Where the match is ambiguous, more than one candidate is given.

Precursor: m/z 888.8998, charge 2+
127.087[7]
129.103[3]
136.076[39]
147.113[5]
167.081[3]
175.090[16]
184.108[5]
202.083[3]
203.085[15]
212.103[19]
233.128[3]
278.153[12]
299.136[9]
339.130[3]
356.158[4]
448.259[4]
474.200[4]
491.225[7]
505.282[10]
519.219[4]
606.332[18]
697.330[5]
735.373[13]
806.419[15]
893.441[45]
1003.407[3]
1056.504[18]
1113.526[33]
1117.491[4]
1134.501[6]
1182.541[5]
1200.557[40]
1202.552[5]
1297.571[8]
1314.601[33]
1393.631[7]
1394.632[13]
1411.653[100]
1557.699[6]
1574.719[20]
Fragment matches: y1-H2O+ = 129.10; immonium Y = 136.08; y1+ = 147.11; a2+ = 175.09; internal-PN-CO = 184.11; internal-NS = 202.08; b2+ = 203.09; internal-PN = 212.10; y2+ = 278.15; internal-PNS = 299.14; internal-PNSG = 356.16; y4+ = 448.26; y5+ = 505.28; internal-PNSGY = 519.22; y6+ = 606.33; y14-H2O++ = 697.33; y7+ = 735.37; y9+ = 893.44; y10+ = 1056.50; y11+ = 1113.53; y12-H2O+ = 1182.54; y12+ = 1200.56; y13-NH3+ = 1297.57; y13+ = 1314.60; y14-NH3+ = 1394.63; y14+ = 1411.65; y15-NH3+ = 1557.70; y15+ = 1574.72
Suggested sequence: AMYPNSGYSAETGGIMK 0.99
PTMs: none; Elemental formula: C76H117N19O26S2; Share of listed intensity explained: 88%; Cleavages seen: 13 of 16; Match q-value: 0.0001; Source protein: Uncharacterized protein C05D11.1-like (LOC113501061, A0A7E5WAX2); Location: 170-186; Precursor neutral mass: 1775.785 Da; Order not shown by the fragments: A1-M2, S9-A10, G14-I15

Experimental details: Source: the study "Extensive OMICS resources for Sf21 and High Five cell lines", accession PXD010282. Species in the dataset: Spodoptera frugiperda and Trichoplusia ni. Experimental condition: strain: High Five; material: cells; extract: tryptic peptides, high pH reversed-phase prefractionated; method: MaxQuant Andromeda peak list, HCD FTMS. Protein cleavage by trypsin. Charge deconvolution was applied to those fragments whose charge was readable.